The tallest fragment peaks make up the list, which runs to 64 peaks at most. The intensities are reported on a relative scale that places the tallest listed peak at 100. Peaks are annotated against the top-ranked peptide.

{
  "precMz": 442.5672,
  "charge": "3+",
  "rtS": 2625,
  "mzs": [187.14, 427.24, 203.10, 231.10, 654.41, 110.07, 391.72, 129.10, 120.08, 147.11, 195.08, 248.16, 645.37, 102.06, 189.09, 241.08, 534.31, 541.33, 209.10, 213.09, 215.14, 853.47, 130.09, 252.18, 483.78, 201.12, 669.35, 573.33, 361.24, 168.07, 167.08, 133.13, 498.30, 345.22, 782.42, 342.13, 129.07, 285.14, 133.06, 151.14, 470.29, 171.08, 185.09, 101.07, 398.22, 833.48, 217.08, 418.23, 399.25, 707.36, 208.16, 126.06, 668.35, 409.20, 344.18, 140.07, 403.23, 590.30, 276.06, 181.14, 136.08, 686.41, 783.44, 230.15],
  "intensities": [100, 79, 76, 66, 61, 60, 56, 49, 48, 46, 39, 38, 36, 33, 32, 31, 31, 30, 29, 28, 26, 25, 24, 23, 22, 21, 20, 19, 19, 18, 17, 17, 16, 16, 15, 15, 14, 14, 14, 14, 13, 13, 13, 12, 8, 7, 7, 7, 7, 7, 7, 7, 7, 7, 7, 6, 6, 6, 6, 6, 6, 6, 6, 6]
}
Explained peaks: 147.11 y1; 248.16 y2; 361.24 y3; 498.30 y4; 645.37 y5; 391.72 y6^2+; 853.47 y7; 427.24 y7^2+; 483.78 y8^2+; 534.31 y9^2+; 129.10 y1-H2O; 130.09 y1-NH3; 230.15 y2-H2O; 418.23 y7-H2O^2+; 241.08 b2-H2O; 342.13 b3-H2O; 102.06 a1; 231.10 a2; 187.14 TL-CO internal; 209.10 AH internal; 215.14 TL internal; 285.14 HF internal; 344.18 ETL internal; 398.22 FHL internal; 110.07 imm(H); 120.08 imm(F)
Hits:
* EETLAHFHLTK 0.99
Precursor mass error: +1.7 ppm; Matched intensity: 59%; Backbone bonds with an ion: 9 of 10; From protein: Hexokinase-1 (HK1, P19367); Species: Homo sapiens; Stretches of unproven order: none

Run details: Origin (species): Homo sapiens. Sample conditions: strain: HCA2-hTert; material: primary fibroblasts; genotype: wild type; treatment: heavy SILAC labeling (13C6 Arg, 13C6 Lys); time: 4 days of labeling; medium: SILAC MEM with 15% dialyzed FBS; setting: confluent quiescent culture; fraction: 4. The peptide ions were fragmented by HCD.